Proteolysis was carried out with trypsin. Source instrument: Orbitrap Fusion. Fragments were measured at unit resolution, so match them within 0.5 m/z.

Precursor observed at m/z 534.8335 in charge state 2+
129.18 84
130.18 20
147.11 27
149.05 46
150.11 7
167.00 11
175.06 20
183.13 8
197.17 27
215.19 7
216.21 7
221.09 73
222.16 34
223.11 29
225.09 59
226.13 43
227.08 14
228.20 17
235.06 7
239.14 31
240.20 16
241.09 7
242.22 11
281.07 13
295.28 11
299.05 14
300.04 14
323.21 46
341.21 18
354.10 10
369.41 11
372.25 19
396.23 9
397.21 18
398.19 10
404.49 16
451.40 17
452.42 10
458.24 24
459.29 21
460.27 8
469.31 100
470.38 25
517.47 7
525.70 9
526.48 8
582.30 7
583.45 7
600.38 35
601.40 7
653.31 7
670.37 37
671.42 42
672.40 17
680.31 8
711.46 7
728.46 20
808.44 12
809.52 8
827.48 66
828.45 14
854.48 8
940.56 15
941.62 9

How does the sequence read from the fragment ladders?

The precursor ion (m/z 534.8335, charge 2+) has a neutral mass of 1067.652 Da.

The y-ion series, read from the C-terminus, with a start of 19.018 (water plus a proton):
y1 147.11: +128.09 = K/Q
y3 372.25: +225.14 = a gap that could be K/Q + P
y4 469.31: +97.06 = P
y5 600.38: +131.07 = M
y6 728.46: +128.08 = K/Q
y7 827.48: +99.02 = V
y8 940.56: +113.08 = L/I
Delta mass, final y ion to intact peptide (MH+): 128.10 = K/Q

Series: b; read from: N-terminus; start: a proton (1.007):
b2 242.22: +241.21 = a gap that could be K/Q + L/I
b3 341.21: +98.99 = V

Putting the steps together: (K/Q)LV(K/Q)MP[225.14](K/Q). This is not a full sequence. Each L may be isoleucine.

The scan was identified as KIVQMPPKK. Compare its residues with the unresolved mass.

Gap 225.14 -> PK (225.148)
Peptide mass: 1067.653 Da (calculated).

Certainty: 99%
Annotated peaks: 469.31 y4; 129.18 y1-H2O; 827.48 y7; 225.09 b2-NH3; 323.21 b3-H2O; 600.38 y5; 147.11 y1; 470.38 y4 isotope; 728.46 y6; 372.25 y3; 341.21 b3; 940.56 y8; 828.45 y7 isotope; 242.22 b2; 525.70 prec-H2O++; 941.62 y8 isotope; 680.31 b6-NH3; 601.40 y5 isotope; 711.46 y6-NH3